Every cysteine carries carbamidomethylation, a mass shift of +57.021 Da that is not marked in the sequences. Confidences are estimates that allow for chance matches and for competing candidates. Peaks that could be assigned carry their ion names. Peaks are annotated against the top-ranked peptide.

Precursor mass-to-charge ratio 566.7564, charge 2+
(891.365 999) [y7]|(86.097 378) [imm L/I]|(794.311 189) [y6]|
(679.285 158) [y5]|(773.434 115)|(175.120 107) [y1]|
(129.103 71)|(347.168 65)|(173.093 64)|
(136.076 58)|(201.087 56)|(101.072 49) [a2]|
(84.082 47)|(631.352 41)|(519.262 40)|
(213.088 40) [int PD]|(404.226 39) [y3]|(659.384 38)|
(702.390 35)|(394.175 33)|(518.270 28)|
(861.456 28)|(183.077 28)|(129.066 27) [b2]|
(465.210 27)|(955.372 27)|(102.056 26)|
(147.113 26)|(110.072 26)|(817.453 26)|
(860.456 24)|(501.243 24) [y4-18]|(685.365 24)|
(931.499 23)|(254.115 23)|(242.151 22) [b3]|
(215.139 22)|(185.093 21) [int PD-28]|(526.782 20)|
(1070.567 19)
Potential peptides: {"AGIPDCDQTR": 0.99}
Chemical formula: C44H73N15O18S
Calculated monoisotopic mass: 1131.4979 Da
Error: +0.3 ppm
Share of listed intensity explained: 66%
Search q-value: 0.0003

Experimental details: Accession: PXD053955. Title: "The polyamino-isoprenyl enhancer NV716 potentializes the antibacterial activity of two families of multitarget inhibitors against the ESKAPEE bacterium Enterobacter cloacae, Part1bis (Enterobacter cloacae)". This one is from Enterobacter cloacae. Conditions of this sample: strain: ATCC 23355; material: cell lysate; extract: streptavidin enrichment of click-labelled proteins. The peptides result from digestion with trypsin. The spectra were recorded on Q Exactive Plus. Where isotope peaks gave a fragment's charge, it was converted to its singly charged m/z.